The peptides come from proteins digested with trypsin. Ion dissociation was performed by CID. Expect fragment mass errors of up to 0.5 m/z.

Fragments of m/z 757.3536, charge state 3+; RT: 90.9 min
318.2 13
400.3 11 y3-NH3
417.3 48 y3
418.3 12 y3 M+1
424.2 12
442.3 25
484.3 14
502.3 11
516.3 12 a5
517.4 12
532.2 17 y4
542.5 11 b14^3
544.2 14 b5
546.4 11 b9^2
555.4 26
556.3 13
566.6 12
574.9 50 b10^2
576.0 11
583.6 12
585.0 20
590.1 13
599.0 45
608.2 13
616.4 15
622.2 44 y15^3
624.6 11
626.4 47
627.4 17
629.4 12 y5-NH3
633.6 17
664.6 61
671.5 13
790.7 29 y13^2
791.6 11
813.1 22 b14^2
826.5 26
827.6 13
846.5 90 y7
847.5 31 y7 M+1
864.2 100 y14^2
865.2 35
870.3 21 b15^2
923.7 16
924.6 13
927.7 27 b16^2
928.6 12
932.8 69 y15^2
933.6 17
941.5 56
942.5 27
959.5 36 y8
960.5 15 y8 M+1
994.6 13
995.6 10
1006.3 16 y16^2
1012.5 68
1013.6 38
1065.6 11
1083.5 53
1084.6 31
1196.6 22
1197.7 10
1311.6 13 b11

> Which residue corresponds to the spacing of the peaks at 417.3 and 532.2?
The gap comes to 114.9. The residue that fits is aspartate (D), residue mass 115.0.

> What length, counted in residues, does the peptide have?
Length: 19 residues.

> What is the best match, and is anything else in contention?
DGSFHFDREGYLVTNDNQR [high]